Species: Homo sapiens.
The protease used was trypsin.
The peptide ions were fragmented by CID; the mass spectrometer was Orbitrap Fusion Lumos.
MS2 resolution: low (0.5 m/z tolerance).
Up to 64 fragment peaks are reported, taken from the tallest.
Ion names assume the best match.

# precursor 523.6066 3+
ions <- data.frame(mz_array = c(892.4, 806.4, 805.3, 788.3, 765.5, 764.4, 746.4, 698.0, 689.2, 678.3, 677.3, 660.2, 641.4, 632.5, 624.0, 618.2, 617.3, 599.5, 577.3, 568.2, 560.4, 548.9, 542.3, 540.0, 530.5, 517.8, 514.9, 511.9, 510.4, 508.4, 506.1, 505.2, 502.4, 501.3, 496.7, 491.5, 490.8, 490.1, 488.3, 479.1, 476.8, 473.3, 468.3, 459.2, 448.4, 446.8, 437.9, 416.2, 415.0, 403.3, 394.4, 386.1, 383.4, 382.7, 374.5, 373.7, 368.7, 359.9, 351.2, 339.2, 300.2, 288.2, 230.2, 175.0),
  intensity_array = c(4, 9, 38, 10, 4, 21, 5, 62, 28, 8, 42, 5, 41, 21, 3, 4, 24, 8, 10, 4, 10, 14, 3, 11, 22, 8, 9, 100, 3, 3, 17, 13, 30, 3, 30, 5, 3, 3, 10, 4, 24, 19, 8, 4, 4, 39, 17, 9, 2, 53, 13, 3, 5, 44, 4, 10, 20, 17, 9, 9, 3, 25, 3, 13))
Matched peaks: 175.0 (y1) | 288.2 (y2) | 339.2 (y5^2) | 373.7 (b5-18^2) | 382.7 (b5^2) | 403.3 (y6^2) | 416.2 (y3) | 437.9 (b6-18^2) | 446.8 (b6^2) | 473.3 (b2) | 476.8 (y7^2) | 505.2 (y8^2) | 542.3 (b3-18) | 548.9 (y9^2) | 560.4 (b3) | 568.2 (b8-18^2) | 577.3 (b8^2) | 617.3 (b4) | 618.2 (b4 13C) | 641.4 (b9^2) | 677.3 (y5) | 678.3 (y5 13C) | 698.0 (b10^2) | 746.4 (b5-18) | 764.4 (b5) | 765.5 (b5 13C) | 788.3 (y6-17) | 805.3 (y6) | 806.4 (y6 13C) | 892.4 (b6)
First choice: K[TMT6plex]DSGFQM[Oxidation]NQLR (95%)
Molecular formula: C63[13C]4H110N19[15N]O21S
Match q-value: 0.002
Protein match: Serotransferrin (TF, P02787)
Residues: 122-132
Neutral mass: 1567.798 Da
Order taken from the database: K1-D2, M7-N8